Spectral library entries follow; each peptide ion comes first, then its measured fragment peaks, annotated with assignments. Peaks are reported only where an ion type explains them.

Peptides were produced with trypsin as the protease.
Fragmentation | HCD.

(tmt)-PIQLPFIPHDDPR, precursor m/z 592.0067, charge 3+
101.07 0.02 <immonium Q>
110.07 0.06 <immonium H>
120.08 0.06 <immonium F>
158.09 0.02 <y1-NH3>
175.12 0.16 <y1>
207.12 0.03 <int(PH-CO)>
217.14 0.05 <int(PF-CO)>
230.17 0.09 <whole tag>
235.12 0.08 <int(PH)>
245.13 0.04 <int(PF)>
255.15 0.04 <y2-NH3>
272.17 1.00 <y2>
350.15 0.02 <int(PHD)>
368.12 0.09 <int(HDD)>
368.68 0.03 <y6++>
440.31 0.08 <b2>
465.18 0.24 <int(PHDD)>
568.37 0.26 <b3>
639.30 0.03 <y5>
681.46 0.34 <b4>
736.34 0.16 <y6>
751.92 0.12 <b11++>
897.58 0.06 <a6>
925.58 0.20 <b6>
1038.66 0.16 <b7>
Confidence: 99%

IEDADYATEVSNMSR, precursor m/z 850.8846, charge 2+
102.06 0.12 <immonium E>
112.09 0.12 <immonium R-NH3>
136.08 0.45 <immonium Y>
158.09 0.21 <y1-NH3>
159.08 0.17 <int(DA-CO)>
175.12 1.00 <y1>
187.07 0.25 <int(DA)>
202.08 0.14 <int(SN)>
215.14 0.76 <a2>
227.07 0.11 <int(ED-H2O)>
231.10 0.15 <int(TE)>
235.11 0.08 <int(YA)>
243.14 0.47 <b2>
245.08 0.17 <int(ED)>
245.13 0.14 <y2-NH3>
251.10 0.19 <int(DY-CO)>
262.15 0.13 <y2>
279.10 0.15 <int(DY)>
298.11 0.14 <int(EDA-H2O)>
302.10 0.33 <int(DAD)>
316.12 0.08 <int(EDA)>
350.14 0.16 <int(ADY)>
358.16 0.38 <b3>
376.17 0.10 <y3-NH3>
393.20 0.12 <y3>
431.15 0.13 <int(EDAD)>
490.21 0.13 <y4-NH3>
507.24 0.10 <y4>
594.27 0.40 <y5>
693.34 0.45 <y6>
822.38 0.25 <y7>
923.43 0.55 <y8>
976.46 0.09 <y9-H2O>
994.47 0.64 <y9>
1139.53 0.07 <y10-H2O>
1157.54 0.46 <y10>
1272.57 0.18 <y11>
1343.60 0.10 <y12>
1458.62 0.08 <y13>
Confidence: 99%

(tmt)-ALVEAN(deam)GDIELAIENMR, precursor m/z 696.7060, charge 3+
102.06 0.11 <immonium E>
158.09 0.09 <y1-NH3>
175.12 0.25 <y1>
215.14 0.09 <int(IE-CO)>
230.17 0.49 <whole tag>
243.14 0.14 <int(IE)>
288.08 0.29 <int(N(deam)GD)>
301.21 0.09 <b1>
359.12 0.13 <int(AN(deam)GD)>
386.30 0.08 <a2>
414.29 0.21 <b2>
420.21 0.19 <y3>
485.37 0.21 <a3>
513.36 0.91 <b3>
549.25 0.36 <y4>
642.41 0.68 <b4>
662.34 0.61 <y5>
713.45 0.44 <b5>
733.37 0.83 <y6>
828.47 0.11 <b6>
846.46 0.45 <y7>
885.49 0.11 <b7>
975.50 0.50 <y8>
982.52 0.12 <b8-H2O>
1000.52 1.00 <b8>
1242.66 0.24 <b10>
Confidence: 99%

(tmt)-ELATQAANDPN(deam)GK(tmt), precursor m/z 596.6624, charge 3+
101.07 0.10 <immonium Q>
143.08 0.03 <int(AA)>
185.09 0.05 <int(DP-CO)>
186.09 0.04 <int(AN)>
212.10 0.06 <int(TQ-H2O)>
213.09 0.06 <int(DP)>
230.08 0.07 <int(ND)>
230.12 0.04 <int(TQ)>
230.17 0.14 <whole tag>
257.13 0.02 <int(AAN)>
301.12 0.07 <int(AND)>
323.19 0.61 <y4++>
359.22 0.11 <b1>
372.16 0.05 <int(AAND)>
376.28 0.07 <y1>
380.71 0.08 <y5++>
433.30 0.55 <y2>
444.31 0.02 <a2>
472.30 0.18 <b2>
530.32 0.03 <y3-H2O>
543.34 0.43 <b3>
548.33 0.37 <y3>
590.65 0.02 <p-H2O+++>
626.38 0.19 <b4-H2O>
644.39 0.24 <b4>
645.38 1.00 <y4>
744.45 0.04 <a5>
754.44 0.06 <b5-H2O>
760.41 0.12 <y5>
772.45 0.35 <b5>
843.49 0.21 <b6>
857.43 0.04 <y6-NH3>
874.46 0.12 <y6>
914.52 0.12 <b7>
928.47 0.03 <y7-NH3>
945.49 0.02 <y7>
1028.56 0.05 <b8>
1143.60 0.19 <b9>
Confidence: 99%

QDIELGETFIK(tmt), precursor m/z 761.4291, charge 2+
101.07 0.18 <a1>
102.06 0.26 <immonium E>
120.08 0.32 <immonium F>
216.10 0.18 <a2>
226.08 0.52 <b2-H2O>
227.07 0.26 <b2-NH3>
230.17 1.00 <whole tag>
244.09 0.85 <b2>
339.17 0.24 <b3-H2O>
340.15 0.33 <b3-NH3>
357.18 0.36 <b3>
376.28 1.00 <y1>
468.21 0.33 <b4-H2O>
469.20 0.14 <b4-NH3>
486.22 0.14 <b4>
489.37 0.57 <y2>
636.43 0.43 <y3>
737.48 0.51 <y4>
866.52 0.14 <y5>
923.55 0.70 <y6>
1036.63 0.29 <y7>
1165.68 0.13 <y8>
Confidence: 99%

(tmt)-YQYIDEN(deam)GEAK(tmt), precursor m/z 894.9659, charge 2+
101.07 0.02 <immonium Q>
136.08 0.03 <immonium Y>
230.17 1.00 <whole tag>
264.13 0.03 <int(QY-CO)>
292.13 0.04 <int(QY)>
302.10 0.02 <int(EN(deam)G)>
365.24 0.23 <a1>
376.28 0.22 <y1>
393.24 0.41 <b1>
447.32 0.21 <y2>
493.30 0.13 <a2>
521.30 0.48 <b2>
576.36 0.03 <y3>
633.38 0.61 <y4>
656.37 0.15 <a3>
684.36 0.24 <b3>
730.40 0.02 <y5-H2O>
731.39 0.02 <y5-NH3>
748.41 0.16 <y5>
769.45 0.03 <a4>
797.45 0.10 <b4>
859.45 0.04 <y6-H2O>
877.45 0.13 <y6>
885.97 0.03 <p-H2O++>
886.45 0.03 <p-NH3++>
912.48 0.25 <b5>
992.48 0.11 <y7>
1013.52 0.02 <a6>
1041.52 0.06 <b6>
1105.57 0.05 <y8>
1156.55 0.19 <b7>
1213.56 0.02 <b8>
1268.63 0.05 <y9>
1342.60 0.02 <b9>
1379.67 0.02 <y10-NH3>
Confidence: 99%